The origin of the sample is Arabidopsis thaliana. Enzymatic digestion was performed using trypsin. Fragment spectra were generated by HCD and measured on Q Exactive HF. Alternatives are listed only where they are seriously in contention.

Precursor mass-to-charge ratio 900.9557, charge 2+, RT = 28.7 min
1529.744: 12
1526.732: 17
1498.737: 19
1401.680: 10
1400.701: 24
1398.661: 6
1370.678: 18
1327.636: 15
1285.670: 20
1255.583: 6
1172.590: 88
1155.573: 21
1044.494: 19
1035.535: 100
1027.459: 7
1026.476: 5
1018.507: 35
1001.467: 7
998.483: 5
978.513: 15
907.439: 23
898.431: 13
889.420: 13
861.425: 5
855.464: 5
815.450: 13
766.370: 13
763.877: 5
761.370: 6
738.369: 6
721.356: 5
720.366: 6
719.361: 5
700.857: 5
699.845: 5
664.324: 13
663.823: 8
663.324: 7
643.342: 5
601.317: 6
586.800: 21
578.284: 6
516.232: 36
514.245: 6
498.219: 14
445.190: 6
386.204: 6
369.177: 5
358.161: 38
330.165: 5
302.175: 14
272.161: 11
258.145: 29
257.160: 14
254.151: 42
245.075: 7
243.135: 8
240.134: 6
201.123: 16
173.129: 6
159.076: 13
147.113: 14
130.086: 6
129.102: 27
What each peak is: y1 (147.113), y7 (815.450), y8 (978.513), y9 (1035.535), y10 (1172.590), y10++ (586.800), y11 (1285.670), y11++ (643.342), y12 (1400.701), y12++ (700.857), y13 (1529.744), b2 (159.076), b3 (272.161), b5 (516.232), b7 (766.370), b12 (1327.636), b12++ (664.324), b13 (1398.661), b13++ (699.845), b14 (1526.732), b14++ (763.877), y1-H2O (129.102), y1-NH3 (130.086), y2-H2O (257.160), y2-NH3 (258.145), y3-NH3 (386.204), y9-NH3 (1018.507), y10-NH3 (1155.573), y10-NH3++ (578.284), b3-H2O (254.151), b5-H2O (498.219), a13 (1370.678), a14 (1498.737), int. SL-CO (173.129), int. SL (201.123), int. LE (243.135), int. ED (245.075), int. SLE (330.165), int. LED (358.161), int. SLED (445.190)
Call: ASLEDIHGYRANAQQK
Certainty: 99%
Theoretical neutral mass: 1799.8915 Da | Intensity explained: 80% | Cleavages seen: 12 of 15